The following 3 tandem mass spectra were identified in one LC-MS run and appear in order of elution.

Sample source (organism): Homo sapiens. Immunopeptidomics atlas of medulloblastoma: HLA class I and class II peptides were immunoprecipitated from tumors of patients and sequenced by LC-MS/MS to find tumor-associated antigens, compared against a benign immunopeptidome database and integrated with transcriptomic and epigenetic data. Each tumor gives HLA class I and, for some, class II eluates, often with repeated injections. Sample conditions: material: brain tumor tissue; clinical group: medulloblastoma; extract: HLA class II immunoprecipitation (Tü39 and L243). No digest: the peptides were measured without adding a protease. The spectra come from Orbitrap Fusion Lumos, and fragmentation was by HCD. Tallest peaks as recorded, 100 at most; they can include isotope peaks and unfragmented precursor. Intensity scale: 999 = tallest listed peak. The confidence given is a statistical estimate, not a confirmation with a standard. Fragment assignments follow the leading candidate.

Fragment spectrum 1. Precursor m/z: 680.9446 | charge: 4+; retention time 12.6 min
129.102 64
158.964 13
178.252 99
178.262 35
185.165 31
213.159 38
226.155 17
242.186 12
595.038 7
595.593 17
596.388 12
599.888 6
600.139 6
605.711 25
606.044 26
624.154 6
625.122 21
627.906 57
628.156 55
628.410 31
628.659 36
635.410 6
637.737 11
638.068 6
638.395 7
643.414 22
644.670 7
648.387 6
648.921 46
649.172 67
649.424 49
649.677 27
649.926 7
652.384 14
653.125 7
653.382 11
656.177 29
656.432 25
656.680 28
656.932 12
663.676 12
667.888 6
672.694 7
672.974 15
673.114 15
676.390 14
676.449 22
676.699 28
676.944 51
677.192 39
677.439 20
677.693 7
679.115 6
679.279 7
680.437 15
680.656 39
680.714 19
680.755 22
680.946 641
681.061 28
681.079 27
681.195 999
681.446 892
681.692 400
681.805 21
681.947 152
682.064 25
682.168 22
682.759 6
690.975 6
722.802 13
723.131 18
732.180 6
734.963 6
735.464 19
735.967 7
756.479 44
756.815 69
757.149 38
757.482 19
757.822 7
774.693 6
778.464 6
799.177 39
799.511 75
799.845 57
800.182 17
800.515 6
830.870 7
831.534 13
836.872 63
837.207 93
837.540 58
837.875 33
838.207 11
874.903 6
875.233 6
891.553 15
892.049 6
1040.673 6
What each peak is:
1040.673	y(8)
734.963	y(12)^2
891.553	y(15)^2
722.802	y(18)^3
756.479	y(19)^3
799.177	y(20)^3
836.872	y(21)^3
627.906	y(21)^4
656.177	y(22)^4
213.159	b(2)
690.975	b(12)^2
129.102	y(1)-H2O
185.165	a(2)
676.449	precursor-H2O^4
680.946	precursor^4
628.156	y(21)^4 isotope
628.410	y(21)^4 2nd isotope
628.659	y(21)^4 3rd isotope
656.432	y(22)^4 isotope
656.680	y(22)^4 2nd isotope
656.932	y(22)^4 3rd isotope
676.699	precursor-H2O^4 isotope
681.195	precursor^4 isotope
681.446	precursor^4 2nd isotope
681.692	precursor^4 3rd isotope
723.131	y(18)^3 isotope
756.815	y(19)^3 isotope
757.149	y(19)^3 2nd isotope
757.482	y(19)^3 3rd isotope
799.511	y(20)^3 isotope
799.845	y(20)^3 2nd isotope
800.182	y(20)^3 3rd isotope
837.207	y(21)^3 isotope
837.540	y(21)^3 2nd isotope
837.875	y(21)^3 3rd isotope
892.049	y(15)^2 isotope
Proposed peptide: VLLKTKKKGQKKSGRPKKQRKQK
Posterior probability: 0.90
Competing matches: nothing close
Theoretical neutral mass: 2719.7501 Da | Share of listed intensity explained: 76% | Backbone bonds with an ion: 9 of 22 | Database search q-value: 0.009 | Protein's organism: Homo sapiens | Residues whose order the peaks leave open: G9-K11, S13-R15, P16-K23

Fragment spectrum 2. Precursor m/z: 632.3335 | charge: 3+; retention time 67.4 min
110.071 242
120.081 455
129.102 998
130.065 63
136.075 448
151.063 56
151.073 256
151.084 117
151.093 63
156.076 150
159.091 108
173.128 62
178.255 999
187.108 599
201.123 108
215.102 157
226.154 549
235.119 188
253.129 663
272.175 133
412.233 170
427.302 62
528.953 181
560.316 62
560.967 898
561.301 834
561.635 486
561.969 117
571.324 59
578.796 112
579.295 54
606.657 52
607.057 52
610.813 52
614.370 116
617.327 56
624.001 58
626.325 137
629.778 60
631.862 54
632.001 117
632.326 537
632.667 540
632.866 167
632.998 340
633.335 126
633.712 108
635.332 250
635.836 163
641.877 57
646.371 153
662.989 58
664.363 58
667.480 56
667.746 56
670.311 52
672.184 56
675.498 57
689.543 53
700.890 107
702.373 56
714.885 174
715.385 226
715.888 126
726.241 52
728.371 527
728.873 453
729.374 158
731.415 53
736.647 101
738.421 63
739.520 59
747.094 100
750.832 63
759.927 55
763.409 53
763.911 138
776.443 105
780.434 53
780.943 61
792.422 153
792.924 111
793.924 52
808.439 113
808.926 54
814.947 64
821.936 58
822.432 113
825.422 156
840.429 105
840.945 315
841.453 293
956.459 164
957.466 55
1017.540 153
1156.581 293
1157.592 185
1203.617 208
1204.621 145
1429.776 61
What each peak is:
156.076	y(1)
253.129	y(2)
825.422	y(7)
956.459	y(8)
1156.581	y(10)
578.796	y(10)^2
635.332	y(11)^2
728.371	y(12)^2
792.422	y(13)^2
840.945	y(14)^2
560.967	y(14)^3
215.102	b(2)
626.325	b(5)
821.936	b(14)^2
235.119	y(2)-H2O
808.439	b(7)-H2O
187.108	a(2)
412.233	int PKW
110.071	imm. H
159.091	imm. W
561.301	y(14)^3 isotope
561.635	y(14)^3 2nd isotope
561.969	y(14)^3 3rd isotope
579.295	y(10)^2 isotope
635.836	y(11)^2 isotope
728.873	y(12)^2 isotope
729.374	y(12)^2 2nd isotope
792.924	y(13)^2 isotope
822.432	b(14)^2 isotope
841.453	y(14)^2 isotope
957.466	y(8) isotope
1157.592	y(10) isotope
Proposed peptide: DVPKWISIMTERSVPH
Posterior probability: 0.99
Competing matches: nothing close
Theoretical neutral mass: 1893.9771 Da | Share of listed intensity explained: 45% | Backbone bonds with an ion: 9 of 15 | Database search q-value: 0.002 | Residues whose order the peaks leave open: D1-V2, S7-I8, T10-V14

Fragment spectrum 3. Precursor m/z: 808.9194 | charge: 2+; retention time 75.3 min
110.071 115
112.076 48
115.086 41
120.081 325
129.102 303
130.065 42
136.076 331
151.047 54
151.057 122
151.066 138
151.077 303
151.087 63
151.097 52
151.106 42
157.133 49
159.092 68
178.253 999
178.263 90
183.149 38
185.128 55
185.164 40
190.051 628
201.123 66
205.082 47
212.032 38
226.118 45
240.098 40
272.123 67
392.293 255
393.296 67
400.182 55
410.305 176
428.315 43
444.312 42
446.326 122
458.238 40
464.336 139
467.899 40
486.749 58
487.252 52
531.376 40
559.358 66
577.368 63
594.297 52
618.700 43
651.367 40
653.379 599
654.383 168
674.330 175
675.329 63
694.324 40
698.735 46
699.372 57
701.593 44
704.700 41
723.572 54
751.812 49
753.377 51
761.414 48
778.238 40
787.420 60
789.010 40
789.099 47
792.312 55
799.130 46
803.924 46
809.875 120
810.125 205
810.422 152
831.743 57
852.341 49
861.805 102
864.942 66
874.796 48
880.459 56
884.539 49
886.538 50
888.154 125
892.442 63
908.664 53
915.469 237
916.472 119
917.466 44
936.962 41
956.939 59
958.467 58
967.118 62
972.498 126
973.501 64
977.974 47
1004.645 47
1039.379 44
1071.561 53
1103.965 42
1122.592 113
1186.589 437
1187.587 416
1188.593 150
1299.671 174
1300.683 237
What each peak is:
205.082	y(2)
674.330	b(6)
787.420	b(7)
915.469	b(8)
458.238	b(8)^2
972.498	b(9)
486.749	b(9)^2
1071.561	b(10)
1186.589	b(11)
1299.671	b(12)
1122.592	b(11)-CH4SO
487.252	b(9)^2 isotope
675.329	b(6) isotope
916.472	b(8) isotope
973.501	b(9) isotope
1187.587	b(11) isotope
1188.593	b(11) 2nd isotope
1300.683	b(12) isotope
Proposed peptide: DARALM[+15.9949]LQGVDLLAD
Posterior probability: 0.90
Competing matches: nothing close
Theoretical neutral mass: 1615.8240 Da | Share of listed intensity explained: 23% | Backbone bonds with an ion: 8 of 14 | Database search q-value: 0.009 | Protein's organism: Homo sapiens | Residues whose order the peaks leave open: D1-M6, A14-D15